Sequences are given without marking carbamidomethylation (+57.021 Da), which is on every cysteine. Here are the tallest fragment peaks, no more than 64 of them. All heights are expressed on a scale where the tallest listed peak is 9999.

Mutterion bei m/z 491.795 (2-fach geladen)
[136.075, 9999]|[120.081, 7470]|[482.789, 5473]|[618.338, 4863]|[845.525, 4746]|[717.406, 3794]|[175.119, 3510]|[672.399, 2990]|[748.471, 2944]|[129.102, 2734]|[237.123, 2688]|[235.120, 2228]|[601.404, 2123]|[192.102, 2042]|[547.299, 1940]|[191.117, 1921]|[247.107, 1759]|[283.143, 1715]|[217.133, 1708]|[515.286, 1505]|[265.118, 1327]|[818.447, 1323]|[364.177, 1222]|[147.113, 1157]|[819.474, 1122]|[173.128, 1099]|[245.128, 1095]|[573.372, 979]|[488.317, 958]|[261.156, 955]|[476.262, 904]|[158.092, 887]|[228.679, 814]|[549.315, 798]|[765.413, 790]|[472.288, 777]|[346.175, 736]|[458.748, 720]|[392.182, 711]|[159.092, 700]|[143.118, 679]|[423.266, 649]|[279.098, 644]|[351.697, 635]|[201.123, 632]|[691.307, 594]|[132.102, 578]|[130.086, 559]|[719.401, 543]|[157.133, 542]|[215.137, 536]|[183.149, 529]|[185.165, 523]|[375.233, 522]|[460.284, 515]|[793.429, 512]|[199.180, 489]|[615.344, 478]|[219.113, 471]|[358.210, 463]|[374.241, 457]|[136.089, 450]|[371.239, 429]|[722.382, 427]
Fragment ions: 175.12: y1 | 375.23: y3 | 488.32: y4 | 601.40: y5 | 748.47: y6 | 845.53: y7 | 423.27: y7^2 | 235.12: b2 | 158.09: y1-NH3 | 358.21: y3-NH3 | 364.18: b3-H2O | 482.79: parent-H2O^2 | 374.24: int. FIL | 120.08: F immonium
Candidates, best first:
* HPFILSIR (99%)
Chemical formula: C47H75N13O10; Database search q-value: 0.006

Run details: The peptides result from digestion with trypsin. Fragment spectra were generated by HCD and measured on Q Exactive HF.